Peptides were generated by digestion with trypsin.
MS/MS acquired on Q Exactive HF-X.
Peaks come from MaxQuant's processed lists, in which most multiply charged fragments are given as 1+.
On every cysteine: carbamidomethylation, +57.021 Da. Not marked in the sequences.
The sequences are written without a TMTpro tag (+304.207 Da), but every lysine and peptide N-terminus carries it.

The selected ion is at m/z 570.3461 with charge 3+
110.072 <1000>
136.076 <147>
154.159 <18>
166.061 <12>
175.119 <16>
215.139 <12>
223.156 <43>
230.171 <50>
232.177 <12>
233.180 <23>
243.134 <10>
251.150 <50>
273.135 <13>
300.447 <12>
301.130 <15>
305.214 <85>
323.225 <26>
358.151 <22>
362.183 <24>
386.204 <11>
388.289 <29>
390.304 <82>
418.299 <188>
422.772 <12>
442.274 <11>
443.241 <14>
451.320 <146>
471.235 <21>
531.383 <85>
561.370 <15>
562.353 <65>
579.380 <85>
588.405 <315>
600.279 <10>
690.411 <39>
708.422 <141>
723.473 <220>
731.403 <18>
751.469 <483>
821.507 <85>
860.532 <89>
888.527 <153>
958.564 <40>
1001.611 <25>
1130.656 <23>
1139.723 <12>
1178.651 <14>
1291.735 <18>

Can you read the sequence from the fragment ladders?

Precursor m/z 570.3461 at 3+ works out to 1708.016 Da neutral mass.

y fragments, read from the C-terminus, starting with one water and one proton (19.018):
y1 451.320: +432.302 = K(+304.21)
y2 579.380: +128.060 = Q
y3 708.422: +129.042 = E
y4 821.507: +113.085 = L/I
y5 958.564: +137.057 = H
y7 1178.651: +220.087 = a gap consistent with G + Y
y8 1291.735: +113.084 = L/I
Subtracting the last y ion from MH+: 417.29 = L/I with the terminal +304.21

Start at 1.007 (a proton) and follow the b series from the N-terminus:
b1 418.299: +417.292 = L/I with the terminal +304.21
b2 531.383: +113.084 = L/I
b3 588.405: +57.022 = G
b4 751.469: +163.064 = Y
b5 888.527: +137.058 = H
b6 1001.611: +113.084 = L/I
b7 1130.656: +129.045 = E
From the final b ion to the full peptide (MH+, water subtracted): 560.36 = a gap consistent with K(+304.21) + Q

IIGYHLEQK, calculated mass 1708.017 Da, is the peptide that was matched. These steps cannot tell L from I.

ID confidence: 99%
Peaks accounted for: 110.072 = H immonium, 751.469 = b4, 588.405 = b3, 723.473 = a4, 418.299 = b1, 888.527 = b5, 136.076 = Y immonium, 451.320 = y1, 708.422 = y3, 860.532 = a5, 305.214 = intact tag, 821.507 = y4, 579.380 = y2, 531.383 = b2, 390.304 = a1, 562.353 = y2-NH3, 251.150 = internal-HL, 223.156 = internal-HL-CO, 958.564 = y5, 690.411 = y3-H2O, 1001.611 = b6, 1130.656 = b7, 358.151 = internal-GYH, 471.235 = internal-IGYH, 1291.735 = y8, 301.130 = internal-YH, 561.370 = y2-H2O, 1178.651 = y7, 273.135 = internal-YH-CO, 215.139 = internal-LE-CO, 243.134 = internal-LE